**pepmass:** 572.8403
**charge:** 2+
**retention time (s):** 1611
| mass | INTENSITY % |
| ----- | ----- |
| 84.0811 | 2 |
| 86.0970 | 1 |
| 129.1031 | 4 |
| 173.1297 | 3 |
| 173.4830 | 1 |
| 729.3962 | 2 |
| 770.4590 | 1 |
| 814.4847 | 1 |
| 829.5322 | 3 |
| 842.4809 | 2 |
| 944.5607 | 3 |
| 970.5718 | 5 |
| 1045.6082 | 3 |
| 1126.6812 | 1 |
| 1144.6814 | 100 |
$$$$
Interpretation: SLDERKIKGV - 90%
Mods: none
Chemical formula: C49H89N15O16
Theoretical neutral mass: 1143.6612 Da
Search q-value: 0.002
From protein: Interferon-induced protein 44 (IFI44, Q8TCB0)
Protein positions: 154-163
Species: Homo sapiens
Order not shown by the fragments: S1-L2, E4-K6, G9-V10
Assignments: 829.5322 [y7], 944.5607 [y8], 729.3962 [b6], 842.4809 [b7], 970.5718 [b8], 173.1297 [a2], 814.4847 [a7], 1144.6814 [p], 84.0811 [Imm-K-17], 86.0970 [Imm-L/I]

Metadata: Derived from Homo sapiens. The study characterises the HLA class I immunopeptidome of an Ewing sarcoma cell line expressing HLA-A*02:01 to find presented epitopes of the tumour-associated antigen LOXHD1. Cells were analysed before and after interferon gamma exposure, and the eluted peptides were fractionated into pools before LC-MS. Conditions of this sample: run type: fraction series; strain: SK-N-MC expressing HLA-A*02:01; material: cells; health: Ewing sarcoma; treatment: untreated; extract: HLA class I peptides (bb7.2 immunoprecipitation); fraction: 3. The workflow contained no protease digestion step. Instrument used: Orbitrap Fusion.